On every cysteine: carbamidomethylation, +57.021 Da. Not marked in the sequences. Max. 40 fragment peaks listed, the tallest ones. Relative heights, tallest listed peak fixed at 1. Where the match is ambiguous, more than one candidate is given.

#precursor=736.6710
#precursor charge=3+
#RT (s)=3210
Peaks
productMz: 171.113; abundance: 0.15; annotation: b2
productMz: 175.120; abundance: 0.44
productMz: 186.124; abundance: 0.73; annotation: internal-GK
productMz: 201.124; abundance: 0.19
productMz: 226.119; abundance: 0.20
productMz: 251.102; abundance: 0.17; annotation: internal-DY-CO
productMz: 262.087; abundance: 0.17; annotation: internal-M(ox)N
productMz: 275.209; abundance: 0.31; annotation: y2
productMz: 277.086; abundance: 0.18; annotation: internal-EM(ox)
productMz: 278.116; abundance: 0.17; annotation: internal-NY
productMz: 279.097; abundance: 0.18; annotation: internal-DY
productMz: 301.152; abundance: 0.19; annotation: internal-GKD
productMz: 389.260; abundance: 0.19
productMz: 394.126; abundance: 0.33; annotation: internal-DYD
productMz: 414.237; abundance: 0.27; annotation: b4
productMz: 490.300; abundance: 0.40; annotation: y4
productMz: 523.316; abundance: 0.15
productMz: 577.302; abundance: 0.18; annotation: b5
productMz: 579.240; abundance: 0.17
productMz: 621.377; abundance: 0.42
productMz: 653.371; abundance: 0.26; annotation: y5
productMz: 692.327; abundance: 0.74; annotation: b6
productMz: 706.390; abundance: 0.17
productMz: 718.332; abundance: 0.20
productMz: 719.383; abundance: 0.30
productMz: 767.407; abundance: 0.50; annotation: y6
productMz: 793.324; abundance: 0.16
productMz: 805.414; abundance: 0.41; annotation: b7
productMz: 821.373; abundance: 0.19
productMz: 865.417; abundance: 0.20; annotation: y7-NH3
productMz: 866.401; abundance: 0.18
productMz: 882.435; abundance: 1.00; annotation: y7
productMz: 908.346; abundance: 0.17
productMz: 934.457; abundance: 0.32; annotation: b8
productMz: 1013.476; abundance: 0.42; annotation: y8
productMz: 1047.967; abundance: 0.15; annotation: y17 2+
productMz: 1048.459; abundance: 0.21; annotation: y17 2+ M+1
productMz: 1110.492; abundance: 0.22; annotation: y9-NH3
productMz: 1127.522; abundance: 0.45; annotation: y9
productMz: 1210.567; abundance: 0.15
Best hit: IGKDYDIEM(ox)NMDNYTNKK
ID confidence: 99%
Other contenders: none found
Chemical formula: C93H146N24O34S2; Monoisotopic mass: 2206.9875 Da; Mass error: +1.7 ppm; Explained intensity: 72%; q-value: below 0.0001; Precursor neutral mass: 2206.991 Da; Order not fixed by the main ion series: K3-D4, T15-N16

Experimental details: The sample was taken from Bombyx mori. Conditions of this sample: material: whole animal; time: pupa, day 3 post-pupation; stage: pupa. The digestion used trypsin. Which instrument and fragmentation? Orbitrap Exploris 480 and HCD.